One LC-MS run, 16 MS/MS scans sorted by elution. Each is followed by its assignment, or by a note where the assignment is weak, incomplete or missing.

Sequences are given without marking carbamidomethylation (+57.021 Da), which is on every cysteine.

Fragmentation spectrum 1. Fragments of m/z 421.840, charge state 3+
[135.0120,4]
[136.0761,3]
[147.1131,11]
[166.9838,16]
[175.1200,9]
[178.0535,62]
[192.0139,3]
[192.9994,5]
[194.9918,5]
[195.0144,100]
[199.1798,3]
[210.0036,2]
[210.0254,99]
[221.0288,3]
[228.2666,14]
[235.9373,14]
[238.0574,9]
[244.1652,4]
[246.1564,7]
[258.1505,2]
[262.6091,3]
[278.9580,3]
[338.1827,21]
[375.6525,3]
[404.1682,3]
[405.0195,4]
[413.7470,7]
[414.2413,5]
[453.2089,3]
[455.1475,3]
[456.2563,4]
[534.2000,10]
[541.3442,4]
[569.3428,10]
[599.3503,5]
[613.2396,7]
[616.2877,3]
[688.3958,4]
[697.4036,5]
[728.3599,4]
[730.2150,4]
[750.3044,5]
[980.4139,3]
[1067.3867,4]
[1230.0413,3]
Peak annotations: imm(Y) (136.0761) | y1 (175.1200) | y2 (338.1827) | y5++ (375.6525) | y3 (453.2089) | y8++ (534.2000) | y4 (613.2396) | y5 (750.3044) | y8 (1067.3867)
Candidate peptides:
1) VPSDDHCDYR [90%]
Chemical formula: C51H74N16O20S | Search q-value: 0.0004 | Residues the ladder does not order: V1-P2, S3-D5

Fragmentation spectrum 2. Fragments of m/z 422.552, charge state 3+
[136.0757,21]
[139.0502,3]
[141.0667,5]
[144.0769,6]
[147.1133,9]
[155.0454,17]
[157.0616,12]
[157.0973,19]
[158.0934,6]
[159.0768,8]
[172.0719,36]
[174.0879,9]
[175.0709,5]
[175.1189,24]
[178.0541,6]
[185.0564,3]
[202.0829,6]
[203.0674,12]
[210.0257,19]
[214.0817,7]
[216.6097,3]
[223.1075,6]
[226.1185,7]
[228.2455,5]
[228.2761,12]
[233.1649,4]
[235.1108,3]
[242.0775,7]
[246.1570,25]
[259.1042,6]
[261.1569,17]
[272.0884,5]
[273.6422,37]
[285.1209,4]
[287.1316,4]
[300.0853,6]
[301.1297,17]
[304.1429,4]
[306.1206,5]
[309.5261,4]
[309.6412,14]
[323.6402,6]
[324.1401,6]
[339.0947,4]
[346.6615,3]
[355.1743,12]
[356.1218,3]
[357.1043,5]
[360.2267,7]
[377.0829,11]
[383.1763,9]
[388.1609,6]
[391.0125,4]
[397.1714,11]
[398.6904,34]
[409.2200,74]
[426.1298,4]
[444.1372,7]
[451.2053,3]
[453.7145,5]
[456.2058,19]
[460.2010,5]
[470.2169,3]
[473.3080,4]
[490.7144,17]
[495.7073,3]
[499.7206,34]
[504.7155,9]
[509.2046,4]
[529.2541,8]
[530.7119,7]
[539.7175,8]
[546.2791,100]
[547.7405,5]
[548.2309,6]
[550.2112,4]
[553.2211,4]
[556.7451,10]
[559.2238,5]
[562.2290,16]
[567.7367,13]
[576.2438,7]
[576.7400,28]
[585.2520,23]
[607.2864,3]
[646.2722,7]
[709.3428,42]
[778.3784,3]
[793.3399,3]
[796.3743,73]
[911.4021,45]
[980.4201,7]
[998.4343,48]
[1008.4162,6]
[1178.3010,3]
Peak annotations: y1 (147.1133) | a2 (159.0768) | y2 (261.1569) | b3-H2O (306.1206) | b6++ (323.6402) | y3 (360.2267) | b7-H2O++ (388.1609) | b7++ (397.1714) | b8++ (453.7145) | y4 (473.3080) | b5 (509.2046) | b6 (646.2722) | b7 (793.3399)
Candidate peptides:
1) GEHGQHFIVNK [90%]
Chemical formula: C56H84N18O16 | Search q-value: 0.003 | Residues the ladder does not order: G1-Q5
Likely also present: VGNSDSYHYAR [z=3] - b2 (157.0973) | y1 (175.1189) | y2 (246.1570) | y3 (409.2200) | y4 (546.2791) | y5 (709.3428) | y6 (796.3743) | y7 (911.4021) | y8 (998.4343)

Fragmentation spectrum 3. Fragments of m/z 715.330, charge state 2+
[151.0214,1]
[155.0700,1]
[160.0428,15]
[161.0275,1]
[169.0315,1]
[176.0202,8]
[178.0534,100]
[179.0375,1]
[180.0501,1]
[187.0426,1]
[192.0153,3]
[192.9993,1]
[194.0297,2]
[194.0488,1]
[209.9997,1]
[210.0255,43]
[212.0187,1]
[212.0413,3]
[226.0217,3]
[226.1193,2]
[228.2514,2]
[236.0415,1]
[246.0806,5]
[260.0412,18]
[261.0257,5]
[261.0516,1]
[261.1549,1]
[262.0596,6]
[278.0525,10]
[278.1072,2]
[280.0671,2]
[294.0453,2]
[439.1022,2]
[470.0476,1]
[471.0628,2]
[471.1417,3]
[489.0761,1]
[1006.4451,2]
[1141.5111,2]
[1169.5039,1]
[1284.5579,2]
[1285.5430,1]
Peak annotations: y2 (261.1549) | b9 (1006.4451) | a10 (1141.5111) | b10 (1169.5039)
Candidate peptides:
1) GTERPFTGCYNK [60%]

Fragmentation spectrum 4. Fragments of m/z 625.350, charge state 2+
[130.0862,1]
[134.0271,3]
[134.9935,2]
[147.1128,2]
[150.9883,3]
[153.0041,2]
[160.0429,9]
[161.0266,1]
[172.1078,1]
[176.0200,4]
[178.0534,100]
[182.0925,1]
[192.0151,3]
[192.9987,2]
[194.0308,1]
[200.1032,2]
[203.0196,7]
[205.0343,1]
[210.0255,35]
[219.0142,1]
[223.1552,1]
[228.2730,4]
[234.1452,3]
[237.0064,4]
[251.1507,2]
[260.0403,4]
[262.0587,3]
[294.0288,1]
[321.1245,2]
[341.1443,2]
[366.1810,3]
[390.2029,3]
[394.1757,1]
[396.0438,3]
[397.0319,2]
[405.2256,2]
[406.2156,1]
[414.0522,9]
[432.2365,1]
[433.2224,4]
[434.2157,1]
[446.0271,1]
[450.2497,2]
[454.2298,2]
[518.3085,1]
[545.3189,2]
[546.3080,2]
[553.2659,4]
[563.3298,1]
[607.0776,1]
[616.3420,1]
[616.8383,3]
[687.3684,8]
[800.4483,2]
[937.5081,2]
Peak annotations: y1-NH3 (130.0862) | y1 (147.1128) | a2 (172.1078) | b2-H2O (182.0925) | b2 (200.1032) | y2 (234.1452) | b4-H2O (432.2365) | b4-NH3 (433.2224) | b4 (450.2497) | b5-H2O (545.3189) | b5-NH3 (546.3080) | b5 (563.3298) | parent-H2O++ (616.3420) | parent-NH3++ (616.8383) | y6 (687.3684) | y7 (800.4483) | y8 (937.5081)
Candidate peptides:
1) QALHIPNELSK [90%]
Chemical formula: C55H92N16O17 | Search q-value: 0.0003 | Residues the ladder does not order: Q1-A2, P6-L9

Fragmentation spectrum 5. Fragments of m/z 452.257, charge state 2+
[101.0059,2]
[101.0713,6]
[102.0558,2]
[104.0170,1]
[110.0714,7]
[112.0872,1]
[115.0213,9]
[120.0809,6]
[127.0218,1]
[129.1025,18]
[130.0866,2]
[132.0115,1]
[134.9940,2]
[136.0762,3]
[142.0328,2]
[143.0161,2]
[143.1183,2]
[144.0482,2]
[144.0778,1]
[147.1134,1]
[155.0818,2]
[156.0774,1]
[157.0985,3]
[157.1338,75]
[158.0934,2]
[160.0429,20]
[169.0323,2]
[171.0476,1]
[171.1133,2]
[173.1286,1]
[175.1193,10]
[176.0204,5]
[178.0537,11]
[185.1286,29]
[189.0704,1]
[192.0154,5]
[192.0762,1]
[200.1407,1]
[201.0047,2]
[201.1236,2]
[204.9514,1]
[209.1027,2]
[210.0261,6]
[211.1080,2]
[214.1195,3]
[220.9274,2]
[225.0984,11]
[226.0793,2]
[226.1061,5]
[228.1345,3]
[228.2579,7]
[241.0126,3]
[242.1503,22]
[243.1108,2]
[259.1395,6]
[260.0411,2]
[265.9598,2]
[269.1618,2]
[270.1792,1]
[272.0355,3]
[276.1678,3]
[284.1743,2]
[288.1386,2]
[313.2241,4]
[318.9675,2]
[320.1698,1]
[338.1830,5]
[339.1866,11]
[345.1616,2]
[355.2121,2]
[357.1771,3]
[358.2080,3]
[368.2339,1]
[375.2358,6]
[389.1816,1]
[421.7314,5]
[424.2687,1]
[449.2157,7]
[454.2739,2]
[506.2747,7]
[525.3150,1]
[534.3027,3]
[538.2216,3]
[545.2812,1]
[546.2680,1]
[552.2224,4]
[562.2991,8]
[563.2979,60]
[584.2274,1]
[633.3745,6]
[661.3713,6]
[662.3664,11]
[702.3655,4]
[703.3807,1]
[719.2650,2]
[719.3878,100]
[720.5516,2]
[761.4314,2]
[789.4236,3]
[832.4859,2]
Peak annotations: imm(R-NH3) (112.0872) | internal GV-CO (129.1025) | internal LG-CO (143.1183) | internal GV (157.0985) | a2 (157.1338) | y1-NH3 (158.0934) | internal LG (171.1133) | internal VT-CO (173.1286) | y1 (175.1193) | b2 (185.1286) | internal GM (189.0704) | internal VT (201.1236) | internal GVG (214.1195) | b3 (242.1503) | y2-NH3 (259.1395) | internal LGV (270.1792) | y2 (276.1678) | internal VGM (288.1386) | internal GVGM (345.1616) | y3-NH3 (358.2080) | y3 (375.2358) | y4 (506.2747) | y5-NH3 (546.2680) | y5 (563.2979) | y6 (662.3664) | y7-NH3 (702.3655) | y7 (719.3878)
Candidate peptides:
1) ALGVGMVTR [99%]
Chemical formula: C38H70N12O11S | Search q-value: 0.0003 | Residues the ladder does not order: A1-L2

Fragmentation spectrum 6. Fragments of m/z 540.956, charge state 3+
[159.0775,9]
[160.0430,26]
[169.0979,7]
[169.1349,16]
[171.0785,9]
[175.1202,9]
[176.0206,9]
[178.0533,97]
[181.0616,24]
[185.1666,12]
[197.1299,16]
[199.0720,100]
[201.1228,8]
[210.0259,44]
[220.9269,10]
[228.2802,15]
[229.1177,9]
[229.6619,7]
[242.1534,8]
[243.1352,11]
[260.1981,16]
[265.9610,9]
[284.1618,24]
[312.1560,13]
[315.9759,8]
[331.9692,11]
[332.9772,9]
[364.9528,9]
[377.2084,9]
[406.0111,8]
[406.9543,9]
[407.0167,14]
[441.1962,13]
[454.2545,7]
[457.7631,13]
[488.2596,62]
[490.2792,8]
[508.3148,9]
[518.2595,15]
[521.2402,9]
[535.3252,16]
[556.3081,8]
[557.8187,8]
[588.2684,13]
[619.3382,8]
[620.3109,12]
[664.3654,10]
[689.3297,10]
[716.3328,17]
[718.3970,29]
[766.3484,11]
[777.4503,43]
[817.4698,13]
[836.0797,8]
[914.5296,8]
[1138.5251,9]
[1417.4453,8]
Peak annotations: y3 (377.2084) | y8++ (457.7631) | y4 (490.2792) | b5 (521.2402) | b6-CH4SO (556.3081) | y5 (619.3382) | b6 (620.3109) | y13-H2O++ (664.3654) | b7-H2O (689.3297) | y6 (718.3970) | y7 (817.4698) | y8 (914.5296)
Candidate peptides:
1) KM(+15.99)GSTVSPVVELTEK [90%]
Chemical formula: C69H121N17O25S | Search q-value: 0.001 | Residues the ladder does not order: K1-T5, T13-K15

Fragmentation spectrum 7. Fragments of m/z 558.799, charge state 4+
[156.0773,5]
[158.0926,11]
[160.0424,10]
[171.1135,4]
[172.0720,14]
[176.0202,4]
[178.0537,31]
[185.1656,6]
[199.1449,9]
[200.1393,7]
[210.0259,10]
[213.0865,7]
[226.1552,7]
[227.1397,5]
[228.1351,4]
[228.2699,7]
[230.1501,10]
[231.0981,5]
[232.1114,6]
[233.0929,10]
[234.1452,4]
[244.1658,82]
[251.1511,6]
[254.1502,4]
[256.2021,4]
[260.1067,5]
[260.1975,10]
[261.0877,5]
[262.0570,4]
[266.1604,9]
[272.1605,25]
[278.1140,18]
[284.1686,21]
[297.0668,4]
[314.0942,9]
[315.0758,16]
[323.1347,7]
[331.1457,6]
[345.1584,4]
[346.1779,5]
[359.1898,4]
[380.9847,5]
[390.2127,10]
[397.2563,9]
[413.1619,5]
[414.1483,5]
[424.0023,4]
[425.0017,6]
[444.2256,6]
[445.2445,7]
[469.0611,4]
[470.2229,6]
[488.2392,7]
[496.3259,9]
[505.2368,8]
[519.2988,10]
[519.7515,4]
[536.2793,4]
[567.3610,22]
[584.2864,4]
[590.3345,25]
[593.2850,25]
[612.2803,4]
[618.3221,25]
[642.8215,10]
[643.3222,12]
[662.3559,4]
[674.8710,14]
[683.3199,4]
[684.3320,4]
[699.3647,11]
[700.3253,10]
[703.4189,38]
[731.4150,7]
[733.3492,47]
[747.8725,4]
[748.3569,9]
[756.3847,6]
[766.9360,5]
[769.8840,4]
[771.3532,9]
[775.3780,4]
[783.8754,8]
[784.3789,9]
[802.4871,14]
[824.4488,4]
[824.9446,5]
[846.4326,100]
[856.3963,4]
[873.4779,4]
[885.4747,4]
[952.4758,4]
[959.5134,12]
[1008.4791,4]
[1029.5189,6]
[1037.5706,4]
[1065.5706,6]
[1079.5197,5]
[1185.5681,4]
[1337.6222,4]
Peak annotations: b2 (230.1501) | y2-H2O (266.1604) | y2 (284.1686) | b3 (359.1898) | y3 (397.2563) | b4-H2O (470.2229) | b4 (488.2392) | y4 (496.3259) | y5 (567.3610) | y11++ (674.8710) | b6 (700.3253) | y12++ (731.4150) | b12++ (748.3569) | y13++ (766.9360) | b7 (771.3532) | b13++ (783.8754) | b13++ isotope (784.3789) | y14++ (824.4488) | y14++ isotope (824.9446)
Candidate peptides:
1) TKEEPDAIYRYEAVAVIHK [99%]
Chemical formula: C101H158N26O31 | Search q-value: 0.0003 | Residues the ladder does not order: T1-K2, Y9-E12, H18-K19

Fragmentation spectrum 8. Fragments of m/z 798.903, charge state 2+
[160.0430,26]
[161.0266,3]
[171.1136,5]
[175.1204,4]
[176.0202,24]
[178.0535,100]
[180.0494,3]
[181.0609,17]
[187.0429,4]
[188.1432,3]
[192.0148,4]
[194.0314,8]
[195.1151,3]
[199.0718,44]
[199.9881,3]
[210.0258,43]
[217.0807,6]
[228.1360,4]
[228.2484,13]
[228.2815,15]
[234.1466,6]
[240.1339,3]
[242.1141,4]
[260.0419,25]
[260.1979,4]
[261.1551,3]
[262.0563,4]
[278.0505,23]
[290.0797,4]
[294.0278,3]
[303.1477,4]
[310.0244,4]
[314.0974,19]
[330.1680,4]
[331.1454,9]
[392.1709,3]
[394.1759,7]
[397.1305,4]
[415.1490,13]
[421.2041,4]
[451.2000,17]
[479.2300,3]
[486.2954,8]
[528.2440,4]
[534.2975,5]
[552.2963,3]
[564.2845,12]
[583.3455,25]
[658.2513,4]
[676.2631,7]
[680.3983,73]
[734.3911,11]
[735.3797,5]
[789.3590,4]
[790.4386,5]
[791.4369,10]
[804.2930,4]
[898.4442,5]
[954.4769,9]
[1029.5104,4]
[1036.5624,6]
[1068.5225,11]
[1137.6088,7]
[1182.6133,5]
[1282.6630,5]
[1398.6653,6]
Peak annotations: b2 (171.1136) | y2 (260.1979) | a3 (303.1477) | internal TDI (330.1680) | b3 (331.1454) | y4 (486.2954) | internal PPPEI (534.2975) | y5 (583.3455) | b6-H2O (658.2513) | b6 (676.2631) | y6 (680.3983) | b7 (789.3590) | y7-H2O (790.4386) | y7-NH3 (791.4369) | y9 (1036.5624) | y10 (1137.6088)
Candidate peptides:
1) LGCETDIQPPPEIK [99%]
Chemical formula: C69H113N17O24S | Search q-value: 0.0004 | Residues the ladder does not order: L1-G2, P11-E12, I13-K14

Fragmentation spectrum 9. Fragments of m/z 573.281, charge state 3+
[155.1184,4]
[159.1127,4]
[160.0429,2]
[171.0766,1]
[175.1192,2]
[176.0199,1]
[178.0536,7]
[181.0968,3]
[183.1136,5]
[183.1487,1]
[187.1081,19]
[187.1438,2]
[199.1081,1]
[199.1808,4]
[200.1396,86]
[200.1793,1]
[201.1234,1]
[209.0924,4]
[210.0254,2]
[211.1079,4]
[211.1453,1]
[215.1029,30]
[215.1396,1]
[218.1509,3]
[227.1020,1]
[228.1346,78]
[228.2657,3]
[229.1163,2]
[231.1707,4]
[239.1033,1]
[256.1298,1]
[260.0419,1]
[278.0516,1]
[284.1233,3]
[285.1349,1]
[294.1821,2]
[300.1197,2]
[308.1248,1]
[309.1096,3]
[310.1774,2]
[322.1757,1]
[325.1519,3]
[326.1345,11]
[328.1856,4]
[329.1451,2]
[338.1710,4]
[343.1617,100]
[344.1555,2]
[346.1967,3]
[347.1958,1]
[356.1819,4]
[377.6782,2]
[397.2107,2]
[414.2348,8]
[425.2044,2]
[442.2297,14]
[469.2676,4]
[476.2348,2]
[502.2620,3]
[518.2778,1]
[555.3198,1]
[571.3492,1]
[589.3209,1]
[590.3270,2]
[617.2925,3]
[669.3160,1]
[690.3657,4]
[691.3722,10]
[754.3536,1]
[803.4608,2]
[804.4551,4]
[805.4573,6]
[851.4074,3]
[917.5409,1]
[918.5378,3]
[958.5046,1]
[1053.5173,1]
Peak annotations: y1 (175.1192) | a2 (183.1136) | b2 (211.1079) | y6++ (377.6782) | y4 (502.2620) | b5 (518.2778) | y5 (617.2925) | y11++ (669.3160) | y6 (754.3536) | b8 (851.4074)
Candidate peptides:
1) (-17.03)-QVAVHFADLHDTPER [90%]
Chemical formula: C76H112N22O24 | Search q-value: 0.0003 | Residues the ladder does not order: Q1-V2, A3-V4, F6-D8, T12-E14

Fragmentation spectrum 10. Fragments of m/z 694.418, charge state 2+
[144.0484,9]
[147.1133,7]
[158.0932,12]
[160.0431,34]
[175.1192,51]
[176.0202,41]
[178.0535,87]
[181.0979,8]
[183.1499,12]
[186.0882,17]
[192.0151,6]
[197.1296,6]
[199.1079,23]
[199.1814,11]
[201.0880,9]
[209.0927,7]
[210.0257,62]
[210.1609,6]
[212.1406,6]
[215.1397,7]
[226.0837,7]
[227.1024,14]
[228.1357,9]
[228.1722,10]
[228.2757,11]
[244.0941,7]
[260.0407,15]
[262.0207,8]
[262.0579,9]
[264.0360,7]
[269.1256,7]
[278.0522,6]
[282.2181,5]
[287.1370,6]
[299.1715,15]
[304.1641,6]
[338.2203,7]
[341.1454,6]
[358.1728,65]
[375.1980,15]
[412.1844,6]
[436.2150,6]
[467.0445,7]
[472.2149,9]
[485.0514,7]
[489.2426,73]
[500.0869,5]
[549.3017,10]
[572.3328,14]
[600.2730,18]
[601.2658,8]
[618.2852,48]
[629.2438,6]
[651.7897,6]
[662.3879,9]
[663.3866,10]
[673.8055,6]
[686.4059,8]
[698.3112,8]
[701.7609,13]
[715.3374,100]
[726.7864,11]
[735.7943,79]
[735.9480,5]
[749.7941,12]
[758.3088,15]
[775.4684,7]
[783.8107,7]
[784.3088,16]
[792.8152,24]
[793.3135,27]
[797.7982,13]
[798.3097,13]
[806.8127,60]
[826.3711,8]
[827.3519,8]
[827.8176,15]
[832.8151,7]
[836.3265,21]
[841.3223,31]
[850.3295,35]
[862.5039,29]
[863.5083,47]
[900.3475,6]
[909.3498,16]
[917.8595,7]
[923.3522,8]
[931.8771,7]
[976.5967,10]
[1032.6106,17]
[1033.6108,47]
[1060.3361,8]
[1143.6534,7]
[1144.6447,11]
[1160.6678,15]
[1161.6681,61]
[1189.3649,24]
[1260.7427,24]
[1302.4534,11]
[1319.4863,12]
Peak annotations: y1-NH3 (158.0932) | y1 (175.1192) | b2-H2O (210.1609) | b2 (228.1722) | b3-H2O (338.2203) | y4 (436.2150) | y5 (549.3017) | y11-NH3++ (572.3328) | y6 (662.3879) | y7 (775.4684) | y8 (862.5039) | y10 (1032.6106) | y11-NH3 (1143.6534) | y11 (1160.6678)
Candidate peptides:
1) KVQGISLILSSSR [90%]
Chemical formula: C60H110N18O19 | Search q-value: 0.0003 | Residues the ladder does not order: K1-V2, G4-I5

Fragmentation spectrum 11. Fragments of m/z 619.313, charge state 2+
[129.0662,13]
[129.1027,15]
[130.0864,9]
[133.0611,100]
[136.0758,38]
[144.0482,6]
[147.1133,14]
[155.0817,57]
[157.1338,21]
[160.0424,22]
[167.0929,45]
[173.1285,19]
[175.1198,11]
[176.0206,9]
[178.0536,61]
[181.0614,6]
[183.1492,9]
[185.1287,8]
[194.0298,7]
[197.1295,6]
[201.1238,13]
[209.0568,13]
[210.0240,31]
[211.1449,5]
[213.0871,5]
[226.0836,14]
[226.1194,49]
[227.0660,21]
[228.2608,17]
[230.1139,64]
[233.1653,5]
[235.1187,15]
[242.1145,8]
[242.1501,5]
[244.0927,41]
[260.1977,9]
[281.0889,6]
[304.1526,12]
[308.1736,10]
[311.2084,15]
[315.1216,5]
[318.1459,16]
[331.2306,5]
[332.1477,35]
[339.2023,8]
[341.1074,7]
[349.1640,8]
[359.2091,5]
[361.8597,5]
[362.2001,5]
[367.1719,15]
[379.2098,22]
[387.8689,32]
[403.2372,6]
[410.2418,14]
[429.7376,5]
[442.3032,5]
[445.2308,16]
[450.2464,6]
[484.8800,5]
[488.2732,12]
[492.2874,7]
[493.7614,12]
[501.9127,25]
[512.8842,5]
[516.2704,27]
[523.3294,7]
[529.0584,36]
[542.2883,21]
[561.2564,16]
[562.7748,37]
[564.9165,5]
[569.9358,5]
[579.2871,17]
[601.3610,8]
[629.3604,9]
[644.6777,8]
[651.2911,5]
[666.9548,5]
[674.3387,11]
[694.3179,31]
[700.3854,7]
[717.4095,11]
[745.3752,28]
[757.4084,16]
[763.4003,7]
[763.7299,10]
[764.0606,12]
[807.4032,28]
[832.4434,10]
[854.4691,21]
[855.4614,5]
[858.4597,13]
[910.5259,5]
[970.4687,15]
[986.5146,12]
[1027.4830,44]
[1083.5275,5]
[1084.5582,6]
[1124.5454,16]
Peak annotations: imm(Y) (136.0758) | y1 (175.1198) | a2 (183.1492) | b2 (211.1449) | y3 (450.2464) | y9++ (562.7748) | y4 (579.2871) | y5 (694.3179) | y6 (807.4032) | y7 (970.4687) | y8 (1027.4830) | y9 (1124.5454)
Candidate peptides:
1) IPGYLDEQFR [99%]
Chemical formula: C57H84N14O17 | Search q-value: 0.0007 | Residues the ladder does not order: Q8-F9

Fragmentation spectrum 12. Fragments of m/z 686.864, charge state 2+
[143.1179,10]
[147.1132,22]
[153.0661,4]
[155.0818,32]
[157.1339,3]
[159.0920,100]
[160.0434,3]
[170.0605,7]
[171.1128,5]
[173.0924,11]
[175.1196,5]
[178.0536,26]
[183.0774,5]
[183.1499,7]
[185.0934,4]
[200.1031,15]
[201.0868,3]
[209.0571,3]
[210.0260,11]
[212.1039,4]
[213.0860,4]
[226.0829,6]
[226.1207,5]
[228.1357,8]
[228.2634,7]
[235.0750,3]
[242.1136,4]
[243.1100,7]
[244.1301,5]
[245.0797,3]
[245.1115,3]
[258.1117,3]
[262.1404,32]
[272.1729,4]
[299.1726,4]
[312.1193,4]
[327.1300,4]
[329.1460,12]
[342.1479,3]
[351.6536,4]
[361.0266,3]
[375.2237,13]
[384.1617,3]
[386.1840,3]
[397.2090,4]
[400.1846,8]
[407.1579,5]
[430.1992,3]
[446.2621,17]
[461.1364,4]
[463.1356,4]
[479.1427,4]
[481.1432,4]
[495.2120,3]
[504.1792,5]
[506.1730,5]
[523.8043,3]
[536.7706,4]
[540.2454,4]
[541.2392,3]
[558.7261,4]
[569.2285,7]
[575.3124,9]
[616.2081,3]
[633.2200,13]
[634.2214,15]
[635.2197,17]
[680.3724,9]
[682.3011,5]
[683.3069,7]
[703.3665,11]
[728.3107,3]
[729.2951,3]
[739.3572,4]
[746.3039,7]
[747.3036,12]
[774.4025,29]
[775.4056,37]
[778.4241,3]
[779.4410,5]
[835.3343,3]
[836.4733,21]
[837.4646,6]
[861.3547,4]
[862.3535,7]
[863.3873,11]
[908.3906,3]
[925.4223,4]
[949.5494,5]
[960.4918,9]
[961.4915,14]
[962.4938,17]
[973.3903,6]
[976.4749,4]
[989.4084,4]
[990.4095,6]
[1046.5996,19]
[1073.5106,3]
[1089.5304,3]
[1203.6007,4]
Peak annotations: y1 (175.1196) | a2 (185.0934) | b2 (213.0860) | b3 (327.1300) | b4-NH3 (407.1579) | y10++ (523.8043) | y6 (680.3724) | y7 (779.4410) | y9 (949.5494) | y10 (1046.5996)
Candidate peptides:
1) DPNPIGVSYVGVR [90%]
Chemical formula: C61H97N17O19 | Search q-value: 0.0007 | Residues the ladder does not order: D1-P2, I5-G6, S8-V12

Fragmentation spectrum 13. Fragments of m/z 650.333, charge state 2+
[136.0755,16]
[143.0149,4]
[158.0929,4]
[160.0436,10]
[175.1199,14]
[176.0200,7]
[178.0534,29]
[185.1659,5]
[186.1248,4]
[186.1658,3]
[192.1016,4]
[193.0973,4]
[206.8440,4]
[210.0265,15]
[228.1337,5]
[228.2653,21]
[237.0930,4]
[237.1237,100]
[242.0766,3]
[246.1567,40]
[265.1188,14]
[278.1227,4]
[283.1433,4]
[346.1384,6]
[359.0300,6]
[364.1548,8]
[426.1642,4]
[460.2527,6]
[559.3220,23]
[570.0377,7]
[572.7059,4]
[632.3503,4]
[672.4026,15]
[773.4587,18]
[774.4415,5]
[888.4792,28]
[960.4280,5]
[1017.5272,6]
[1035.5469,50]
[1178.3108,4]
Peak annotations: imm(Y) (136.0755) | y1-NH3 (158.0929) | y1 (175.1199) | a2 (237.1237) | y2 (246.1567) | b2 (265.1188) | internal YFD (426.1642) | y4 (460.2527) | y5 (559.3220) | y6 (672.4026) | y7 (773.4587) | y8 (888.4792) | y9 (1035.5469)
Candidate peptides:
1) TYFDTIVVDAR [99%]
Chemical formula: C59H90N14O19 | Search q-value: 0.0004 | Residues the ladder does not order: T1-Y2, V8-D9

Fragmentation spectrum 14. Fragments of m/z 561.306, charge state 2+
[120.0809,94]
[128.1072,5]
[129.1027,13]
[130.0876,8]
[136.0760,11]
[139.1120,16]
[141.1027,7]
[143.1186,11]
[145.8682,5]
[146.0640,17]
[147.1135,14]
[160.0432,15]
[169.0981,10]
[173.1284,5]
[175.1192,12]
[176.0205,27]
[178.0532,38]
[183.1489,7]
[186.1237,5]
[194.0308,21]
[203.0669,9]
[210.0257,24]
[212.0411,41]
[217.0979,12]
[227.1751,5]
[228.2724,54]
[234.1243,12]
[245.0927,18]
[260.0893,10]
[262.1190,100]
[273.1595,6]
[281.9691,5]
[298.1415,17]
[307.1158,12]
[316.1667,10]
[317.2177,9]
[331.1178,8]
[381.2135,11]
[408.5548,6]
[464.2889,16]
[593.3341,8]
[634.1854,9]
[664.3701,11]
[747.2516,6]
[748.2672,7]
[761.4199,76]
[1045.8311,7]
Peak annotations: imm(F) (120.0809) | y1-H2O (129.1027) | y1-NH3 (130.0876) | internal PA-CO (141.1027) | y1 (147.1135) | internal PA (169.0981) | a2 (234.1243) | b2-NH3 (245.0927) | b2 (262.1190) | internal PAE (298.1415) | y3 (317.2177) | y7++ (381.2135) | y4 (464.2889) | y5 (593.3341) | y6 (664.3701) | y7 (761.4199)
Candidate peptides:
1) FNVPAEFGLK [99%]
Chemical formula: C54H80N12O14 | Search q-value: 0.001 | Residues the ladder does not order: F1-N2, G8-L9

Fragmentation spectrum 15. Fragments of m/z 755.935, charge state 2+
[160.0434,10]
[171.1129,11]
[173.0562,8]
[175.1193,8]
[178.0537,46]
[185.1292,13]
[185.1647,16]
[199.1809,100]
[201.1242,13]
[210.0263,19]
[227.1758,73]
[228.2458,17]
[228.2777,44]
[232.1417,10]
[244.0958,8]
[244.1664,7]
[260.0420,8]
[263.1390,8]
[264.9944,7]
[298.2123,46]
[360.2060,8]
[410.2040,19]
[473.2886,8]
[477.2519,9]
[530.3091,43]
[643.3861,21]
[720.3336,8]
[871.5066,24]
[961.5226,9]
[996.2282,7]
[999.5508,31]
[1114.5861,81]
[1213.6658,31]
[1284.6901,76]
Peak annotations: internal AV (171.1129) | y1 (175.1193) | internal IA (185.1292) | a2 (199.1809) | b2 (227.1758) | y2 (232.1417) | b3 (298.2123) | y3 (360.2060) | y4 (473.2886) | y5 (530.3091) | y6 (643.3861) | y8 (871.5066) | y9 (999.5508) | y10 (1114.5861) | y11 (1213.6658) | y12 (1284.6901)
Candidate peptides:
1) IIAVDQDLLGIQGR [99%]
Chemical formula: C66H115N19O21 | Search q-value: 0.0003 | Residues the ladder does not order: D7-L8

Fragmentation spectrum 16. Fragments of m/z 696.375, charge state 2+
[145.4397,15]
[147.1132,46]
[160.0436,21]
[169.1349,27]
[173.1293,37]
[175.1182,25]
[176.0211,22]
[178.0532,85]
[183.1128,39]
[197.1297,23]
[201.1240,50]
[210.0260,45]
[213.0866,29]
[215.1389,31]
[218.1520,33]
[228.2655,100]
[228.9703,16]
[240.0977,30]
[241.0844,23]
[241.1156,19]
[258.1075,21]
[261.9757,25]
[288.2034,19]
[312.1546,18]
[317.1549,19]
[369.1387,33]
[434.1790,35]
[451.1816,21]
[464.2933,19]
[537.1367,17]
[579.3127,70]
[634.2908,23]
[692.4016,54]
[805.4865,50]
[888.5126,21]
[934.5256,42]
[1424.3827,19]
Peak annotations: y1 (147.1132) | a2 (173.1293) | b2-H2O (183.1128) | b2 (201.1240) | y2 (218.1520) | b3-H2O (312.1546) | y4 (464.2933) | y5 (579.3127) | y6 (692.4016) | y7 (805.4865) | y8 (934.5256)
Candidate peptides:
1) VTEQELIDFVAK [99%]
Chemical formula: C63H102N14O21 | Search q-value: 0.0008 | Residues the ladder does not order: V1-T2, E3-Q4, F9-V10

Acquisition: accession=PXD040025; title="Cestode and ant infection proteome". Taxonomy: Temnothorax nylanderi. Protein cleavage by trypsin. Instrument and fragmentation method: Q Exactive HF, HCD.